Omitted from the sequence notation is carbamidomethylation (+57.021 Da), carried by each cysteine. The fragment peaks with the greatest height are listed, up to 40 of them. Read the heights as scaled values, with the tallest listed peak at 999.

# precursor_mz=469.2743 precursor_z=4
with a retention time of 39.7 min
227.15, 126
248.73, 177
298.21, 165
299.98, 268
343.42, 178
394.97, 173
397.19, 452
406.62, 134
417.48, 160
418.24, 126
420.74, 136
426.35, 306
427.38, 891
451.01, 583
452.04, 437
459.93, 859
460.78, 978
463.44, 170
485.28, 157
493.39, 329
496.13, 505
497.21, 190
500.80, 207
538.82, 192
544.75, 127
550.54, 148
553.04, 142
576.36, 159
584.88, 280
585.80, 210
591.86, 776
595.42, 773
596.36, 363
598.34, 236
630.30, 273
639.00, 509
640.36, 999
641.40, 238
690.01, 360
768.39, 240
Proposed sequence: NKIEISIKPGAQVVYSK
Reliability: confident, 99%
Elemental formula: C85H144N22O25
Theoretical neutral mass: 1873.0673 Da
Mass error: +0.4 ppm
Labelled peaks: y3 = 397.19, y4 = 496.13, y4++ = 248.73, y5++ = 298.21, y8++ = 426.35, y10++ = 538.82, y12++ = 639.00, y15+++ = 544.75, b4 = 485.28, b5 = 598.34, b5++ = 299.98, b6++ = 343.42, b11++ = 576.36, b12++ = 640.36, b12+++ = 427.38, b13++ = 690.01, b14+++ = 493.39, y5 or y11++ = 595.42, y4 13C = 497.21

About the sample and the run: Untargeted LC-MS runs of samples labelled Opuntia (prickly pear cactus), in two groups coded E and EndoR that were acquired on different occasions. The sample was digested using trypsin. Fragmentation by CID. Fragment tolerance: 0.5 m/z.